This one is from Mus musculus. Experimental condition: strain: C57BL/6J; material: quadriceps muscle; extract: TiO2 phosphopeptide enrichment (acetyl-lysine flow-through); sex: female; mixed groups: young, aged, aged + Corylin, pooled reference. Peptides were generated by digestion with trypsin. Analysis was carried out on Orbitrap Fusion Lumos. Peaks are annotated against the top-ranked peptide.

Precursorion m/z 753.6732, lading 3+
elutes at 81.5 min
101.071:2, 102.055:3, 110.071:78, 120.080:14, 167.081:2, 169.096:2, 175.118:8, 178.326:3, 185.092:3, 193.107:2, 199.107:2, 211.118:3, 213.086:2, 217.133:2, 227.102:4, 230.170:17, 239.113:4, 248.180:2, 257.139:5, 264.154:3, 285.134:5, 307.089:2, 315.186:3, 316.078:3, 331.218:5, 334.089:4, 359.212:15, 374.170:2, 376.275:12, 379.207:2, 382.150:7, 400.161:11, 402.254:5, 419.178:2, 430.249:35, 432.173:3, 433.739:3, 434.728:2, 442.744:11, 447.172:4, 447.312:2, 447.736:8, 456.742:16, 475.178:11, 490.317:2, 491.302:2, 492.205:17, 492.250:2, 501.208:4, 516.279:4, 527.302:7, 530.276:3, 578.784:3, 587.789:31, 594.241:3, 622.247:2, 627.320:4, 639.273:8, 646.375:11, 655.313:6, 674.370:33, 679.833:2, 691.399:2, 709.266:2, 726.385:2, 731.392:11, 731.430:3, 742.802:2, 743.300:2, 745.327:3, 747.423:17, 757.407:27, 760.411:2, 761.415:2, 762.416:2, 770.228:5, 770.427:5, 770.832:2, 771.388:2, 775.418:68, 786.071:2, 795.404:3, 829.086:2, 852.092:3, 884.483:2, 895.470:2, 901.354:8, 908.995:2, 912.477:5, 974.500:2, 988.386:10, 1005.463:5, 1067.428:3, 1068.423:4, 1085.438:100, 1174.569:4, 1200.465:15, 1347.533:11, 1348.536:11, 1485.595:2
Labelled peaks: 175.118 (y1 +R); 492.205 (y4 +PAC(mmts)); 639.273 (y5 +F); 901.354 (y7 +C(mmts)L); 988.386 (y8 +S); 1085.438 (y9 +P); 1200.465 (y10 +D); 1347.533 (y11 +F); 742.802 (y12++ +H); 359.212 (b1 +(tmt)-E); 430.249 (b2 +A); 527.302 (b3 +P); 674.370 (b4 +F); 775.418 (b5 +T); 912.477 (b6 +H); 456.742 (b6++); 530.276 (b7++ +F); 1174.569 (b8 +D); 587.789 (b8++); 679.833 (b10++ +PS); 307.089 (y2-NH3); 475.178 (y4-NH3); 622.247 (y5-NH3); 1067.428 (y9-H2O); 757.407 (b5-H2O); 447.736 (b6-H2O++); 578.784 (b8-H2O++); 745.327 (b11-H2O++); 331.218 (a1); 402.254 (a2); 646.375 (a4); 747.423 (a5); 884.483 (a6); 167.081 (internal PS-H2O); 169.096 (internal AP); 185.092 (internal PS); 211.118 (internal TH-CO); 213.086 (internal DP); 239.113 (internal TH); 257.139 (internal HF-CO); 285.134 (internal HF); 316.078 (internal PSC(mmts)-H2O); 334.089 (internal PSC(mmts)); 400.161 (internal HFD); 447.172 (internal PSC(mmts)L); 501.208 (internal THFD); 594.241 (internal PSC(mmts)LF); 102.055 (immonium E); 110.071 (immonium H); 120.080 (immonium F); 230.170 (tag ion); 743.300 (y12++ M+1); 1068.423 (y9-H2O M+1); 1348.536 (y11 M+1)
Hits:
1. (tmt)-EAPFTHFDPSC(mmts)LFPAC(mmts)R, confident
PTMs: a TMT 6/10/11-plex tag on the N-terminus, methylthio (MMTS) blocking on C11 and methylthio (MMTS) blocking on C16 | Elemental formula: C98[13C]4H148N23[15N]O26S4 | Explained intensity: 82% | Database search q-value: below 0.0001 | Protein's organism: Mus musculus | Order not fixed by the main ion series: C11-L12, P14-C16